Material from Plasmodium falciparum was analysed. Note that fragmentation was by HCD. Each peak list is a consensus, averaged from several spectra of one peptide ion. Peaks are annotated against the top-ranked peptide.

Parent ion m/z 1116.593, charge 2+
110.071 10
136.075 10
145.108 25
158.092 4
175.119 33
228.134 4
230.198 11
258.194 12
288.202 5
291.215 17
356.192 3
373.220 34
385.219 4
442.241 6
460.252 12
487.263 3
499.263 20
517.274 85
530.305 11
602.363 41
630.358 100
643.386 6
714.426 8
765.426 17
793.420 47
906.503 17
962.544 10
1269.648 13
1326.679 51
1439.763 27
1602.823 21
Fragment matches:
* 175.119 = y1
* 288.202 = y2
* 530.305 = y4
* 643.386 = y5
* 714.426 = y6
* 962.544 = y8
* 1269.648 = y11
* 1326.679 = y12
* 1439.763 = y13
* 1602.823 = y14
* 258.194 = b1
* 373.220 = b2
* 460.252 = b3
* 517.274 = b4
* 630.358 = b5
* 793.420 = b6
* 906.503 = b7
* 158.092 = y1-NH3
* 385.219 = y3-NH3
* 442.241 = b3-H2O
* 499.263 = b4-H2O
* 230.198 = a1
* 602.363 = a5
* 765.426 = a6
* 228.134 = internal NL
* 356.192 = internal IQN
* 136.075 = imm. Y
* 145.108 = whole tag
Suggested sequence: (itraq4)-IDSGLYLGSGYFTAIQNLR
Posterior probability: 99%
Mods: an iTRAQ 4-plex tag on the N-terminus
Molecular formula: C99[13C]3H158N25[15N]O30
Theoretical neutral mass: 2231.1708 Da
Bond coverage: 14 of 18